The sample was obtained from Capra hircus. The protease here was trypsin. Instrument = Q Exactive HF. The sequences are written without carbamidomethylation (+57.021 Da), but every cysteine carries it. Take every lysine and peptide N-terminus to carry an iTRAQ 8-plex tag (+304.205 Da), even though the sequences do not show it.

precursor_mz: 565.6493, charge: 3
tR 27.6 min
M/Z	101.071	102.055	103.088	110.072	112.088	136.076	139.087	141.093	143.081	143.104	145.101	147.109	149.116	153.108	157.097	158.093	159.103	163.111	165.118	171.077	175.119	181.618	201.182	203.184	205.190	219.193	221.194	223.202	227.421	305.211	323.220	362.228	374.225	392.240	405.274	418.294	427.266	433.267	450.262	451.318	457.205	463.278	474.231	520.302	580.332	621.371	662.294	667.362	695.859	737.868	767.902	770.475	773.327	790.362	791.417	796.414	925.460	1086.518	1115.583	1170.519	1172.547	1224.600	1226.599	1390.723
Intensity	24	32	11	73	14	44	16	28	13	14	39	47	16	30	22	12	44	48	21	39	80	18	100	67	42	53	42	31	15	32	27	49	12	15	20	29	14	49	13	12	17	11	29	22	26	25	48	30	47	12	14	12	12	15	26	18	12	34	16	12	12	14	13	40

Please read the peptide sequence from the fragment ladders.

Converting the precursor at m/z 565.6493 (3+) to neutral mass gives 1693.926 Da.

y series, read from the C-terminus, starting from water plus a proton (19.018):
y1 175.119: +156.101 = R
y3 770.475: +595.356 = possibly K(+304.21) + Y
y(n) 1115.583: +345.108 = an unread stretch
Last y -> MH+ (whole peptide): 579.35 = possibly F + Q, after taking off the terminal +304.21

b series | from N-terminus | start H+ (1.007):
b1 362.228: +361.221 = G with the terminal +304.21
b2 433.267: +71.039 = A
b3 580.332: +147.065 = F
b4 667.362: +87.030 = S
b5 796.414: +129.052 = E
b6 925.460: +129.046 = E
The gap from the last b ion to the whole peptide (MH+, less water) is 751.46, which corresponds to an unread stretch

So far the sequence reads GAFSEE[595.356 Da]R, with masses in place of the unread parts.

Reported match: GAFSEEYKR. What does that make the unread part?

595.356: YK[iTRAQ8plex], 595.364 by calculation
Whole peptide: calculated 1693.925 Da, measured 1693.926.

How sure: 99%
Identified fragments: Imm-E at 102.055, Imm-Y at 136.076, y1-NH3 at 158.093, y1 at 175.119, tag ion at 305.211, b1 at 362.228, a2 at 405.274, b2 at 433.267, y4 2+ at 450.262, b3 at 580.332, b4 at 667.362, y3 at 770.475, b5 at 796.414, b6 at 925.460, y6 at 1115.583